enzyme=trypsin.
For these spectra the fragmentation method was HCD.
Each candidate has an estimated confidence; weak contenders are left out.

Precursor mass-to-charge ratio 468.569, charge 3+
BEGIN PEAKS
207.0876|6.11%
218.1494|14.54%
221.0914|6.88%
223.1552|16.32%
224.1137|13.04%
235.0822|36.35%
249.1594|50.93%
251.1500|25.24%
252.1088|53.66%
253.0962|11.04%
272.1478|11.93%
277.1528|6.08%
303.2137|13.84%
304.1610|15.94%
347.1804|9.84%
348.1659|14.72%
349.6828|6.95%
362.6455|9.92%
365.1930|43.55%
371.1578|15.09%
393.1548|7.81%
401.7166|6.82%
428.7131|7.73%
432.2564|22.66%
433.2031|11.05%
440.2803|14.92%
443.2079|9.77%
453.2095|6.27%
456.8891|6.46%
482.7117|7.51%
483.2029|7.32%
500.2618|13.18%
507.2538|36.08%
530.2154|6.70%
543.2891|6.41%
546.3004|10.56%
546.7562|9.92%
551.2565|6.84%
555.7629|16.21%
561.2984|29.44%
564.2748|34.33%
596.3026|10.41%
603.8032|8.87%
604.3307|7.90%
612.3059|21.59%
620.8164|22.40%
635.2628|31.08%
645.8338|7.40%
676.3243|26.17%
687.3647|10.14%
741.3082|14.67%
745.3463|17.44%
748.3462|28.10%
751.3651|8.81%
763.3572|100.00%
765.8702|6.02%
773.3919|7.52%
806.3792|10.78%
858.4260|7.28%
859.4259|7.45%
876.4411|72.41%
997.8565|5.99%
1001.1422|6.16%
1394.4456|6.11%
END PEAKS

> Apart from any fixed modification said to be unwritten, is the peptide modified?
No modifications to list.

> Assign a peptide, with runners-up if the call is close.
1) YLNHLSDEERK: 99%

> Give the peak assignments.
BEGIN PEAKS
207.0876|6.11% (unassigned)
218.1494|14.54% (unassigned)
221.0914|6.88% (unassigned)
223.1552|16.32% (int. HL-CO)
224.1137|13.04% (int. NH-CO)
235.0822|36.35% (unassigned)
249.1594|50.93% (a(2))
251.1500|25.24% (int. HL)
252.1088|53.66% (int. NH)
253.0962|11.04% (unassigned)
272.1478|11.93% (y(4)-H2O 2+)
277.1528|6.08% (b(2))
303.2137|13.84% (y(2))
304.1610|15.94% (unassigned)
347.1804|9.84% (unassigned)
348.1659|14.72% (unassigned)
349.6828|6.95% (unassigned)
362.6455|9.92% (unassigned)
365.1930|43.55% (int. LNH)
371.1578|15.09% (unassigned)
393.1548|7.81% (unassigned)
401.7166|6.82% (unassigned)
428.7131|7.73% (unassigned)
432.2564|22.66% (y(3))
433.2031|11.05% (unassigned)
440.2803|14.92% (unassigned)
443.2079|9.77% (unassigned)
453.2095|6.27% (int. HLSD)
456.8891|6.46% (unassigned)
482.7117|7.51% (unassigned)
483.2029|7.32% (unassigned)
500.2618|13.18% (unassigned)
507.2538|36.08% (y(8) 2+)
530.2154|6.70% (unassigned)
543.2891|6.41% (y(4)-H2O)
546.3004|10.56% (unassigned)
546.7562|9.92% (unassigned)
551.2565|6.84% (unassigned)
555.7629|16.21% (y(9)-NH3 2+)
561.2984|29.44% (y(4))
564.2748|34.33% (y(9) 2+)
596.3026|10.41% (unassigned)
603.8032|8.87% (unassigned)
604.3307|7.90% (unassigned)
612.3059|21.59% (y(10)-NH3 2+)
620.8164|22.40% (y(10) 2+)
635.2628|31.08% (unassigned)
645.8338|7.40% (unassigned)
676.3243|26.17% (y(5))
687.3647|10.14% (unassigned)
741.3082|14.67% (unassigned)
745.3463|17.44% (y(6)-H2O)
748.3462|28.10% (unassigned)
751.3651|8.81% (unassigned)
763.3572|100.00% (y(6))
765.8702|6.02% (unassigned)
773.3919|7.52% (unassigned)
806.3792|10.78% (unassigned)
858.4260|7.28% (y(7)-H2O)
859.4259|7.45% (y(7)-H2O isotope)
876.4411|72.41% (y(7))
997.8565|5.99% (unassigned)
1001.1422|6.16% (unassigned)
1394.4456|6.11% (unassigned)
END PEAKS

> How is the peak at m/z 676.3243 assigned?
The peak at m/z 676.3243 is assigned to y(5), which represents the last 5 residues (DEERK), charge 1+.